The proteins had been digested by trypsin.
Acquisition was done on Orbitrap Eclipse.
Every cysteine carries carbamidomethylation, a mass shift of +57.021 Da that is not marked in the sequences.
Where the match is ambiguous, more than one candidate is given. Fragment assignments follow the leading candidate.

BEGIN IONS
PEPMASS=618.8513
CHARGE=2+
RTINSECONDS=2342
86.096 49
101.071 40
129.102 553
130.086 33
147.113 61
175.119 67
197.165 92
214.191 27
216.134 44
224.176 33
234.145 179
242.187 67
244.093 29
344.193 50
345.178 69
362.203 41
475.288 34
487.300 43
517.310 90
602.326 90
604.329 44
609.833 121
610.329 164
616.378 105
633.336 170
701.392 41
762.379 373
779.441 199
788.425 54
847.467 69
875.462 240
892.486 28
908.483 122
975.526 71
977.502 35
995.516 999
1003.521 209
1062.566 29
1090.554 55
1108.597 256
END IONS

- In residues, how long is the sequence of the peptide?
  Its length is 10 residues.

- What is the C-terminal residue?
  R = arginine.

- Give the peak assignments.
  86.10 → imm L/I
101.07 → imm Q
175.12 → y1+
214.19 → a2+
224.18 → b2-H2O+
242.19 → b2+
517.31 → y4+
616.38 → y5+
779.44 → y6+
908.48 → y7+
977.50 → y8-H2O+
995.52 → y8+
1108.60 → y9+

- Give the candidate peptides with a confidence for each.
  KISEYVTQLR (0.99)
Probably co-isolated: RLTFDEIQSK/2 at m/z 618.83, with y1+ 147.11, y2+ 234.15, y3+ 362.20, y4+ 475.29, y5+ 604.33, b5+ 633.34, b6+ 762.38, b7+ 875.46, b8+ 1003.52, b9+ 1090.55